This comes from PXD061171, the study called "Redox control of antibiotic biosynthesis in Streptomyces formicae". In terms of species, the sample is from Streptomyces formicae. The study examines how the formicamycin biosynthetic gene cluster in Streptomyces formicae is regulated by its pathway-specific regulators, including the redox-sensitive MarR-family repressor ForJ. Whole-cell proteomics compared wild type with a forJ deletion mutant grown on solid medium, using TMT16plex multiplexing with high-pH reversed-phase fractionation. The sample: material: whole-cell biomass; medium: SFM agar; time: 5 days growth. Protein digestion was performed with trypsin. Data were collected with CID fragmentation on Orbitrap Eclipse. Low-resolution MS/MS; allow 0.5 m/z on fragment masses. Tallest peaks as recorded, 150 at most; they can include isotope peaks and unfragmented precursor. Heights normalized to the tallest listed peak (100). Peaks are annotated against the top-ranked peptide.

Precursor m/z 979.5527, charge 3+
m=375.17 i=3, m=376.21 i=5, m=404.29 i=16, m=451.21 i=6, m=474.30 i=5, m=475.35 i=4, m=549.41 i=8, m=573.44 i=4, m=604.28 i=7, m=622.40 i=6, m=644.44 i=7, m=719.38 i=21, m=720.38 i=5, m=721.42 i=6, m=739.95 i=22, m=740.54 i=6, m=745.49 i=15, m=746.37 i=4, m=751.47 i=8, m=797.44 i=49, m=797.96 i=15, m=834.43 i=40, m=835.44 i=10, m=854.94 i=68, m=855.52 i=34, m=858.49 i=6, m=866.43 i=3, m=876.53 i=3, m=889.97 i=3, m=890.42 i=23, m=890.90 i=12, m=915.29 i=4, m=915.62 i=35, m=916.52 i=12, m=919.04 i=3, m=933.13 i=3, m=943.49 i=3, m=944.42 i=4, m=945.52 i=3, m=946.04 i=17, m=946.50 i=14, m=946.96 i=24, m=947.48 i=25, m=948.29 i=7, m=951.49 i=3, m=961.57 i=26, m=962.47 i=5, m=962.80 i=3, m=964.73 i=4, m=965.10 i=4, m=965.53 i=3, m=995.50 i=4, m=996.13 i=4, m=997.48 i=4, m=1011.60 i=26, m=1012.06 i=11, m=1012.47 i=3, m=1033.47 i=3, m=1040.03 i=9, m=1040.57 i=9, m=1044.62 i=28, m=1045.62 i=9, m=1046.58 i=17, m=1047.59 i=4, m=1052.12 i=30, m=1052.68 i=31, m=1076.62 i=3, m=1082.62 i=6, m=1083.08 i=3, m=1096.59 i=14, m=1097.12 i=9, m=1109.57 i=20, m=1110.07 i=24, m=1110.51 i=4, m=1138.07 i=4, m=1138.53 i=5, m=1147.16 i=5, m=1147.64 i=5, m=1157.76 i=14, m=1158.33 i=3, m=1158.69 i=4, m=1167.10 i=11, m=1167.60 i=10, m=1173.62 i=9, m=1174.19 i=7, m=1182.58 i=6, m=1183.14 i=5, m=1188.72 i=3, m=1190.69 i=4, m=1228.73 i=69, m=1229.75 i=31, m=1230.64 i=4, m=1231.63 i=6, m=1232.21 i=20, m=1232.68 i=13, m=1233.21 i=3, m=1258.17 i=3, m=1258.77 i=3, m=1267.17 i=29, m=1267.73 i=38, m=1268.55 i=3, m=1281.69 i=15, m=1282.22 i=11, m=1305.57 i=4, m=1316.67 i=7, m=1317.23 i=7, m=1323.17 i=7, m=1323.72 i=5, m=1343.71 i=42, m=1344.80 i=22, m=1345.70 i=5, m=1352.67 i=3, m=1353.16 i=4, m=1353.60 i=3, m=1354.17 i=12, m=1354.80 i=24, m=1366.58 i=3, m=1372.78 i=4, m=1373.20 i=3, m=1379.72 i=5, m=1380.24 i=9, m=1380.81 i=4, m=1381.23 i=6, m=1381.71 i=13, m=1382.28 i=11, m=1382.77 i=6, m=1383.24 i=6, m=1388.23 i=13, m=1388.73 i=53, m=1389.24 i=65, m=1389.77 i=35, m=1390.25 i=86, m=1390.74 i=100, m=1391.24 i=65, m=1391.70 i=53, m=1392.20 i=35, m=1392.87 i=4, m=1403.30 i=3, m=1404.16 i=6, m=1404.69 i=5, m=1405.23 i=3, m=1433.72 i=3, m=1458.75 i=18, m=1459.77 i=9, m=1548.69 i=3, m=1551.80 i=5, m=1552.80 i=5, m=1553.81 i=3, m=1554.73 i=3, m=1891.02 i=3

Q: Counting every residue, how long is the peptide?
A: The peptide has 22 residues.

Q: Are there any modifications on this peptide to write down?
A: Yes - a TMTpro tag on the N-terminus and a TMTpro tag on K8.

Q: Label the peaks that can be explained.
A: 375.17 [y3] | 474.30 [y4] | 573.44 [y5] | 644.44 [y6] | 745.49 [y7] | 858.49 [y8] | 915.62 [y9] | 1044.62 [y10] | 1157.76 [y11] | 1228.73 [y12] | 1343.71 [y13] | 1458.75 [y14] | 1891.02 [y15] | 946.04 [y15++] | 1052.12 [y17++] | 1110.07 [y18++] | 1167.10 [y19++] | 1267.17 [y21++] | 404.29 [b1] | 604.28 [b3] | 719.38 [b4] | 834.43 [b5] | 947.48 [b6] | 1046.58 [b7] | 739.95 [b8++] | 797.44 [b9++] | 854.94 [b10++] | 890.42 [b11++] | 946.96 [b12++] | 1011.60 [b13++] | 1040.03 [b14++] | 1096.59 [b15++] | 1147.16 [b16++] | 1281.69 [b19++] | 1381.71 [b21++] | 1173.62 [b17-H2O++] | 720.38 [b4 isotope] | 746.37 [y7 isotope] | 835.44 [b5 isotope] | 916.52 [y9 isotope] | 948.29 [b6 isotope] | 1045.62 [y10 isotope] | 1047.59 [b7 isotope] | 1229.75 [y12 isotope] | 1344.80 [y13 isotope] | 1459.77 [y14 isotope]

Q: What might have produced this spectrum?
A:
1. (tmtpro)-VAEDDIVK(tmtpro)DDALEGLTAVVTVR (confident)

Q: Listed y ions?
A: y3, y4, y5, y6, y7, y8, y9, y10, y11, y12, y13, y14, y15, y17, y18, y19 and y21.